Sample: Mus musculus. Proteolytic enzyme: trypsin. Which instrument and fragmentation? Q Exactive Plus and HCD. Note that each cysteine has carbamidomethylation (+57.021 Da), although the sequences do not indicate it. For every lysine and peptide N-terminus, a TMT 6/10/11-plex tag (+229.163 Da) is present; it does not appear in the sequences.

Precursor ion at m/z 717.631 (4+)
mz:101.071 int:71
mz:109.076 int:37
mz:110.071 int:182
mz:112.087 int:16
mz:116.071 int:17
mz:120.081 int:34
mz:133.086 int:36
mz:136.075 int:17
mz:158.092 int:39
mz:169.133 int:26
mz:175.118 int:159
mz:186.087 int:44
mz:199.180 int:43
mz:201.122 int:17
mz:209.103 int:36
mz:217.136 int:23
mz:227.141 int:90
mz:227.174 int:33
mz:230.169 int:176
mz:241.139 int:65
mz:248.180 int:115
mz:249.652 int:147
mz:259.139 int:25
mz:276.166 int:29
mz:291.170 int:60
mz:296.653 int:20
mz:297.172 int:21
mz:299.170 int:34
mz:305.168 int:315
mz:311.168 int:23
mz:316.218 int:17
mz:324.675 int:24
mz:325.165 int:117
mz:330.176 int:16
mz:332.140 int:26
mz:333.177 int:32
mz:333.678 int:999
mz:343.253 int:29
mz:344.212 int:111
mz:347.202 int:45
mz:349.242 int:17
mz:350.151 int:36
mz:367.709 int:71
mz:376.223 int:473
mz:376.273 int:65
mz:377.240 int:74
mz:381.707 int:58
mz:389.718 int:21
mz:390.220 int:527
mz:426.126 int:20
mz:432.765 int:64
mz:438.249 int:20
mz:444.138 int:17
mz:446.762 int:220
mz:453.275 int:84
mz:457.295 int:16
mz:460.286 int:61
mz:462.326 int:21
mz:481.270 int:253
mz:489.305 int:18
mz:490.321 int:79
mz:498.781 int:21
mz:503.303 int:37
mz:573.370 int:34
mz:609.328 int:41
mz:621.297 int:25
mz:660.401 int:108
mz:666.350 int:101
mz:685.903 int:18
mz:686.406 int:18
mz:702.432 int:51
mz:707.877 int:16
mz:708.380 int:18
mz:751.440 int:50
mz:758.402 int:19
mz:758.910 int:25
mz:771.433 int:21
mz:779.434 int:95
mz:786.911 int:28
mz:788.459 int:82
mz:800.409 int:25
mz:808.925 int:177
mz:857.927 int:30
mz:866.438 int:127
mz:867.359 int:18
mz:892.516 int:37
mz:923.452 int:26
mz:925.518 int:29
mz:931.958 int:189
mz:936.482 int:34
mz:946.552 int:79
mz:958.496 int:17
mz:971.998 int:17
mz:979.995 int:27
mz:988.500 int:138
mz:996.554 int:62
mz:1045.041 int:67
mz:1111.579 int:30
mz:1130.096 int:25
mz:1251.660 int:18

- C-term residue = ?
  R, arginine.

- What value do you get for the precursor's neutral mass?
  First m/z − 1.00728, then × 4: 2866.495 Da.

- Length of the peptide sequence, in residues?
  23 residues in total.

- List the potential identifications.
  NHQGLLLMDTTFRDAHQSLLATR (99%)

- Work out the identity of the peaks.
  101.071 is Q immonium, 110.071 is H immonium, 112.087 is R-NH3 immonium, 120.081 is F immonium, 158.092 is y1-NH3, 175.118 is y1, 186.087 is int. QG, 199.180 is int. LL-CO, 201.122 is int. SL, 209.103 is int. AH, 227.174 is int. LL, 230.169 is tag ion, 241.139 is b2 2+, 259.139 is y2-NH3, 276.166 is y2, 296.653 is b3-NH3 2+, 299.170 is int. QGL, 305.168 is b3 2+, 316.218 is a1, 324.675 is b4-H2O 2+, 325.165 is b4-NH3 2+, 330.176 is y3-NH3, 333.678 is b4 2+, 344.212 is b1, 347.202 is y3, 381.707 is b5-NH3 2+, 390.220 is b5 2+, 438.249 is b6-NH3 2+, 446.762 is b6 2+, 453.275 is a2, 460.286 is y4, 481.270 is b2, 498.781 is y9 2+, 503.303 is b7 2+, 573.370 is y5, 609.328 is b3, 660.401 is y6, 666.350 is b4, 707.877 is y12 2+, 708.380 is y12 2+ iso1, 751.440 is a5, 758.402 is y13 2+, 758.910 is y13 2+ iso1, 771.433 is y7-NH3, 779.434 is b5, 788.459 is y7, 800.409 is y14-NH3 2+, 808.925 is y14 2+, 857.927 is y15-NH3 2+, 866.438 is y15 2+, 892.516 is b6, 923.452 is y16-NH3 2+, 925.518 is y8, 931.958 is y16 2+, 936.482 is b14 2+, 971.998 is b15 2+, 979.995 is y17-NH3 2+, 988.500 is y17 2+, 996.554 is y9, 1045.041 is y18 2+, 1111.579 is y10, 1130.096 is y20 2+, 1251.660 is b9